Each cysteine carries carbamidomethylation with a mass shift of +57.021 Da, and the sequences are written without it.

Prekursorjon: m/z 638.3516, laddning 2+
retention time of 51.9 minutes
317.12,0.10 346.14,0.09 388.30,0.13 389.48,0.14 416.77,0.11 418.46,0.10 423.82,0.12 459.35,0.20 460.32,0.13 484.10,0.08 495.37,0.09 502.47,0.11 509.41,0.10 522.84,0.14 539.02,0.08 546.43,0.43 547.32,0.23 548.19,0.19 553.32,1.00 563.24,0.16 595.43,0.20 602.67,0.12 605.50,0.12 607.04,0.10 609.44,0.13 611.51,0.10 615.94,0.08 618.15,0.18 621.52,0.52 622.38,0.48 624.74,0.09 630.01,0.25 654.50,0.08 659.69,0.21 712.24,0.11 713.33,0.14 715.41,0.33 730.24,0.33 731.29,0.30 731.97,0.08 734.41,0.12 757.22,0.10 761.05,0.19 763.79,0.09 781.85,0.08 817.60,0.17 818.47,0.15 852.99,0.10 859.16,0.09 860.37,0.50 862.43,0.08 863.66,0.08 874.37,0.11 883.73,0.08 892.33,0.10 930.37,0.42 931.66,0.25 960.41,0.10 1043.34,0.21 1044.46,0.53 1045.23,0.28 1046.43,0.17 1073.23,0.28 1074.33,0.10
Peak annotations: y3 at 317.12, y4 at 388.30, y5 at 459.35, y6 at 546.43, y10 at 930.37, b3 at 346.14, b8 at 817.60, b7 or y8 at 730.24
Best hit: TMLAEAISAALGK
Conf.: 99%
Error: -1.4 ppm; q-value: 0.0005; Source protein: AAA domain (Dynein-related subfamily) (CLNEO_01770, A0A136WHT1); Location: 42-54; Precursor neutral mass: 1274.689 Da; Order not shown by the fragments: T1-L3, A4-I7, L11-K13

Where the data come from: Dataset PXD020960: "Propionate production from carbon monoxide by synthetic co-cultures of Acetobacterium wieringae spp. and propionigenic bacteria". The study's record names Acetobacterium wieringae and Anaerotignum neopropionicum DSM 3847. Sample details: strain: Acetobacterium wieringae strain JM + Anaerotignum neopropionicum DSM 3847; material: cell pellet; treatment: carbon monoxide with 20 mM acetate; medium: basal medium with 1 mM formate, 0.1 g/L yeast extract, 20 mM acetate, CO/N2/CO2 (50:30:20) headspace; time: day 15; extract: SDS lysate, in-gel trypsin digest; fraction: gel slice 3. Cleavage enzyme: trypsin. How were the spectra acquired? On LTQ Orbitrap, using CID. Expect fragment mass errors of up to 0.5 m/z.